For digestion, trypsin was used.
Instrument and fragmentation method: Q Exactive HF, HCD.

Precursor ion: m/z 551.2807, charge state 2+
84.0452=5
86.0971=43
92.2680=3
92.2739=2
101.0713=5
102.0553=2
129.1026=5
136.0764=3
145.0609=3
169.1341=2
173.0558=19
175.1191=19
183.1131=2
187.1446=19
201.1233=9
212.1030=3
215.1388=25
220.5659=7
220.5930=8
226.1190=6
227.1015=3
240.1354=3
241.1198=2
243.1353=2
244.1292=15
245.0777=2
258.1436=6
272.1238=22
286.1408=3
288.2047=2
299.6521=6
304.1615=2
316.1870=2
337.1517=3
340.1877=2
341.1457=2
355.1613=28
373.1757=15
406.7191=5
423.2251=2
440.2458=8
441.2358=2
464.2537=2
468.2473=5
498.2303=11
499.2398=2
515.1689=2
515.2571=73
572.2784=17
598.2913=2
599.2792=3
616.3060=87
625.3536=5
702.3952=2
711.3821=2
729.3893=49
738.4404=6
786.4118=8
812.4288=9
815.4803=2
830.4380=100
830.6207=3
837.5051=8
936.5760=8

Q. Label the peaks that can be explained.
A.
175.12 y1 +R
304.16 y2 +E
515.26 y4 +PN
616.31 y5 +T
729.39 y6 +L
830.44 y7 +T
173.06 b2 +DG
272.12 b3 +V
373.18 b4 +T
498.23 y4-17
598.29 y5-18
599.28 y5-17
299.65 y5-18^2+
711.38 y6-18
812.43 y7-18
406.72 y7-18^2+
355.16 b4-18
468.25 b5-18
145.06 a2
244.13 a3
183.11 internal VT-18
187.14 internal TL-28
201.12 internal VT
212.10 internal PN
215.14 internal TL
240.14 internal GVT-18
258.14 internal GVT
316.19 internal TLT
341.15 internal PNE
84.05 imm E-18
86.10 imm L/I
102.06 imm E

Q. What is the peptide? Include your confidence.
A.
* DGVTLTPNER [99%]

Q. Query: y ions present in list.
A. y1, y2, y4, y5, y6 and y7.

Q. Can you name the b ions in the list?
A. b2, b3 and b4.